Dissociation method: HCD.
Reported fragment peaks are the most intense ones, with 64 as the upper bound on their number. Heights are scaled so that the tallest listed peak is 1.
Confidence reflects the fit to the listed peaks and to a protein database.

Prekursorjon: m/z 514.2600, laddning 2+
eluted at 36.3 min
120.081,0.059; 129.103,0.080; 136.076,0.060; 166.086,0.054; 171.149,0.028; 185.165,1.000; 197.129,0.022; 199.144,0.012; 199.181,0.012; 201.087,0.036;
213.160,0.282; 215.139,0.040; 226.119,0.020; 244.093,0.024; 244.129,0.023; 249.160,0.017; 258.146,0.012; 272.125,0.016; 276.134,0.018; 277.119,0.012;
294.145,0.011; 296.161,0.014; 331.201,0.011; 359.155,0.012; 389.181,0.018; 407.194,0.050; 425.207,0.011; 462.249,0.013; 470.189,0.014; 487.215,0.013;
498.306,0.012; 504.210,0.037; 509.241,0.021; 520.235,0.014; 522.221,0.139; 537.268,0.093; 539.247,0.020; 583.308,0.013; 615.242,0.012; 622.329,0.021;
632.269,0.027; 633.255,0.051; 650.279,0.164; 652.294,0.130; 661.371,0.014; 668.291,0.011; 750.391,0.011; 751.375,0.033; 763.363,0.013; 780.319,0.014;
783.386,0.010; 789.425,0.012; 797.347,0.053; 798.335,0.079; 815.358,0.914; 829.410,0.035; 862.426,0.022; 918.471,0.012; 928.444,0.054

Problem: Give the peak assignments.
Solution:
mz,ion
120.081,immonium F
136.076,immonium Y
166.086,y1
185.165,a2
213.160,b2
244.093,int(DQ)
244.129,int(DK)
276.134,y2-H2O
277.119,y2-NH3
294.145,y2
359.155,int(DKD)
407.194,int(YDK)
487.215,int(DKDQ)
520.235,y4-NH3
522.221,int(YDKD)
537.268,y4
652.294,y5
797.347,y6-H2O
798.335,y6-NH3
815.358,y6
862.426,b7
928.444,y7

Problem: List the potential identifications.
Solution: VIYDKDQF (confidence 0.99)

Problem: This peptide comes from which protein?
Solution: Putative DPH3 homolog B (DPH3P1, Q9H4G8), residues 57 to 64 (not unique: other genes encoding it, 1).